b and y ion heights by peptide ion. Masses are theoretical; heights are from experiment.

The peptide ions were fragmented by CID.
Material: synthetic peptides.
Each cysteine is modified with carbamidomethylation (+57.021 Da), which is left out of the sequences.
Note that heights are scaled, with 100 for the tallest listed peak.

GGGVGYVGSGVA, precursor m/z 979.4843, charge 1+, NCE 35
328.1616(1) <b5>
333.1768(1) <y4>
390.1983(1) <y5>
489.2667(11) <y6>
491.2249(4) <b6>
590.2933(18) <b7>
647.3148(4) <b8>
652.3301(4) <y7>
709.3515(9) <y8>
734.3468(8) <b9>
791.3682(12) <b10>
808.4199(3) <y9>
865.4414(10) <y10>
890.4366(100) <b11>
922.4629(1) <y11>

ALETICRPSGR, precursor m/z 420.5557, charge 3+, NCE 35
116.5738(1) <y2++>
160.0899(1) <y3++>
175.1190(3) <y1>
185.1284(86) <b2>
208.6162(1) <y4++>
232.1404(1) <y2>
286.6668(13) <y5++>
314.1711(16) <b3>
319.1725(3) <y3>
366.6821(65) <y6++>
415.2187(1) <b4>
416.2252(4) <y4>
423.2242(1) <y7++>
471.2473(1) <b8++>
473.7480(100) <y8++>
528.3028(9) <b5>
543.2740(1) <b10++>
594.8113(7) <y10++>
688.3334(1) <b6>
732.3570(1) <y6>
844.4346(1) <b7>
845.4410(1) <y7>

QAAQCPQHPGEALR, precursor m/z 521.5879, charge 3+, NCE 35
175.1190(1) <y1>
200.1030(10) <b2>
244.6450(1) <y4++>
271.1401(4) <b3>
273.1557(1) <y5++>
288.2030(1) <y2>
321.6821(9) <y6++>
359.2401(2) <y3>
390.2116(12) <y7++>
399.1987(8) <b4>
454.2408(1) <y8++>
461.2034(1) <b8++>
488.2827(1) <y4>
502.7672(83) <y9++>
545.3042(1) <y5>
559.2293(1) <b5>
582.7826(100) <y10++>
602.7618(1) <b11++>
638.2804(8) <b12++>
642.3569(13) <y6>
646.8118(11) <y11++>
656.2820(1) <b6>
682.3304(28) <y12++>
694.8224(1) <b13++>
717.8489(3) <y13++>
779.4158(2) <y7>
784.3406(1) <b7>
907.4744(1) <y8>
921.3995(1) <b8>
1004.5272(1) <y9>

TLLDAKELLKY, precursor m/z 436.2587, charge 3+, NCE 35
182.0812(1) <y1>
212.1337(1) <y3++>
215.1390(9) <b2>
268.6758(1) <y4++>
310.1761(1) <y2>
321.6947(1) <b6++>
328.2231(1) <b3>
333.1971(1) <y5++>
386.2160(1) <b7++>
397.2445(1) <y6++>
423.2602(1) <y3>
432.7631(1) <y7++>
443.2500(1) <b4>
490.2766(5) <y8++>
499.3000(1) <b9++>
514.2871(1) <b5>
536.3442(1) <y4>
546.8186(100) <y9++>
563.3475(1) <b10++>
603.3607(6) <y10++>
642.3821(1) <b6>
665.3868(2) <y5>
771.4247(1) <b7>
793.4818(1) <y6>
864.5189(1) <y7>
884.5088(1) <b8>
979.5459(1) <y8>
997.5928(1) <b9>